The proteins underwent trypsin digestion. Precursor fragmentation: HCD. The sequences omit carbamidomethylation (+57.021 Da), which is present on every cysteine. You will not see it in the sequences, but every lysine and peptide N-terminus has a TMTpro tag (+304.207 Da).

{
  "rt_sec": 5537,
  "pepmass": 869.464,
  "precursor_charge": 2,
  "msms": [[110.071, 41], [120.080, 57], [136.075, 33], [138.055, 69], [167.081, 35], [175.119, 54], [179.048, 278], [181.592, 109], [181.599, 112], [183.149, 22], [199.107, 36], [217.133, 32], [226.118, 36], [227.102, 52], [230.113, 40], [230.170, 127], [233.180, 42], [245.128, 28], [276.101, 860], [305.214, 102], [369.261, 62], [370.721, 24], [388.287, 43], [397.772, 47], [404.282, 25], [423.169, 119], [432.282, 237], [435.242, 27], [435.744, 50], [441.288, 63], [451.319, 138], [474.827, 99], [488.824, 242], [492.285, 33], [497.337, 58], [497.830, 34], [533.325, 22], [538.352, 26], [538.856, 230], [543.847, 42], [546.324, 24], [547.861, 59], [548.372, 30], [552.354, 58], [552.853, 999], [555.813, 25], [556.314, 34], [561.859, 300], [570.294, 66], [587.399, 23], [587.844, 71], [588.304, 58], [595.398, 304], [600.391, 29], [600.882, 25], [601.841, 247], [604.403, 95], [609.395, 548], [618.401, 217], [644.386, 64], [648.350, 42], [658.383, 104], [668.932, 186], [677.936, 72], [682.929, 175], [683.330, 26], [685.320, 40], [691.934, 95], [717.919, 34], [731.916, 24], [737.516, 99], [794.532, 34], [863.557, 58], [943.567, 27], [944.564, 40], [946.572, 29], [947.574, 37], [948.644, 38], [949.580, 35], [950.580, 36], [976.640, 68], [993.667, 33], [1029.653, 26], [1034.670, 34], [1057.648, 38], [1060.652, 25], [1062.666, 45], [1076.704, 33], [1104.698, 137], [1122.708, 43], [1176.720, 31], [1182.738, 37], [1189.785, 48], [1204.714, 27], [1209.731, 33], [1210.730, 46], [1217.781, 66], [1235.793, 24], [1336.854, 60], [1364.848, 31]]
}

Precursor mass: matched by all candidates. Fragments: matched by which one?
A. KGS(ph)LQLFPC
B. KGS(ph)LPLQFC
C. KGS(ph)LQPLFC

KGS(ph)LQLFPC, choice A. Count of matched b and y ions: 8 for A, 3 for B and 4 for C.

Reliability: 0.99
Assigned peaks: 179.048 -> y1; 276.101 -> y2; 423.169 -> y3; 737.516 -> b1; 794.532 -> b2; 601.841 -> b5++; 658.383 -> b6++; 731.916 -> b7++; 863.557 -> b3-H3PO4; 976.640 -> b4-H3PO4; 488.824 -> b4-H3PO4++; 1104.698 -> b5-H3PO4; 552.853 -> b5-H3PO4++; 1217.781 -> b6-H3PO4; 609.395 -> b6-H3PO4++; 1364.848 -> b7-H3PO4; 682.929 -> b7-H3PO4++; 217.133 -> internal FP-CO; 245.128 -> internal FP; 120.080 -> imm F; 305.214 -> cleaved tag